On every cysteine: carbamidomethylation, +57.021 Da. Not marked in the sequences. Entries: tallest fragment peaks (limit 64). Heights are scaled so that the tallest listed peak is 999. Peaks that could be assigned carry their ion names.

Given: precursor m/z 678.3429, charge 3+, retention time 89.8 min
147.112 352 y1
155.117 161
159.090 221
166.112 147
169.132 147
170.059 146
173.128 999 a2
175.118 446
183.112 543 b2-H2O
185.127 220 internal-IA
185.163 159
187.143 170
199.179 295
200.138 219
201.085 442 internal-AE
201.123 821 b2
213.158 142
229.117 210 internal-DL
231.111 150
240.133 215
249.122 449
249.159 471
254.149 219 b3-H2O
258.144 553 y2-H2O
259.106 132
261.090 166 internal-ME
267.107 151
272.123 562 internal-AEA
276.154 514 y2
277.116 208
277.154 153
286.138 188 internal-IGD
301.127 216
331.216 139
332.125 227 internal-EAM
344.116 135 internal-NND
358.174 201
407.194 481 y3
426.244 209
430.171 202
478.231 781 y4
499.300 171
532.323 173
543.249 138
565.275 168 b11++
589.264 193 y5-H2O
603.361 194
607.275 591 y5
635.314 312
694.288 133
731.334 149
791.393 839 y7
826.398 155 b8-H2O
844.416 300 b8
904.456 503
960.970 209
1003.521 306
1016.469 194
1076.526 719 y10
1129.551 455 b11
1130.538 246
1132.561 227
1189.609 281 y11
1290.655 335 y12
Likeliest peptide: ISANNDKTIGDLIAEAMEK, 99%
Mods: none
Formula: C85H145N23O32S
Monoisotopic mass: 2032.0147 Da
Matched intensity: 59%
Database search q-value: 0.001
Protein's organism: Nitrospira moscoviensis
Measured neutral mass: 2032.007 Da
Termini: one end was not made by the enzyme
Stretches of unproven order: I1-S2, A3-K7, G10-D11, I13-A14

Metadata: The sample was obtained from Nitrospira moscoviensis. Recorded for this sample: run type: fraction series; strain: M-1; genome: NZ_CP011801.1; material: cells; medium: NOB mineral salts medium with nitrite; setting: membrane bioreactor, steady state; extract: soluble protein fraction, high pH reversed-phase fractionated; fraction: high pH fraction 6. The enzyme used for digestion was trypsin. The instrument was Q Exactive.